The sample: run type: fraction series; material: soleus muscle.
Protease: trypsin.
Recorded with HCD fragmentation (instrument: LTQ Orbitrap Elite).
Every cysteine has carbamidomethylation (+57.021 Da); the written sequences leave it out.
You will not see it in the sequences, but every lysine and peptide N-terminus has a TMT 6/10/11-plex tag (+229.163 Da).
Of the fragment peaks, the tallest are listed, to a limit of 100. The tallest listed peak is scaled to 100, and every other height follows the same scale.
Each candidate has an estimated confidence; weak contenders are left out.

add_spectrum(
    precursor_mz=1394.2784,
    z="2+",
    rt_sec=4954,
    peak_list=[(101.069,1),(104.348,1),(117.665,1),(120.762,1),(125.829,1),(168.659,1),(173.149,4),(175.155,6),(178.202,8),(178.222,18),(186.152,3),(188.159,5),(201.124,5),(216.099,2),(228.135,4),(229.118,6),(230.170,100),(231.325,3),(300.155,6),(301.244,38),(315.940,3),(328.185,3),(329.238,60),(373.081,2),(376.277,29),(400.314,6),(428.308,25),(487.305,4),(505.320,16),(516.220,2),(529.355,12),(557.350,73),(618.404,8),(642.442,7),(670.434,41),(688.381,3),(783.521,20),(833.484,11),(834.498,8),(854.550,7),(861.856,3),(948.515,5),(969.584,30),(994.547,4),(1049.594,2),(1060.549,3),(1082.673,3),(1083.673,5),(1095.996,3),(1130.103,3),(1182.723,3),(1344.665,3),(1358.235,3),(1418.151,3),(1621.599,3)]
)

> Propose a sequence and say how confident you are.
VVELLADIVQNSSLEDSQIEK, probability 0.99

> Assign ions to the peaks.
ion	m/z
y1	376.277
y2	505.320
y3	618.404
y5	833.484
y6	948.515
b1	329.238
b2	428.308
b3	557.350
b4	670.434
b5	783.521
b6	854.550
b7	969.584
b8	1082.673
y2-H2O	487.305
y7-NH3	1060.549
a1	301.244
a2	400.314
a3	529.355
a4	642.442
int. SL	201.124
int. SQ	216.099
int. VQ	228.135
int. VE	229.118
int. LAD	300.155
int. DIV	328.185
imm Q	101.069
tag ion	230.170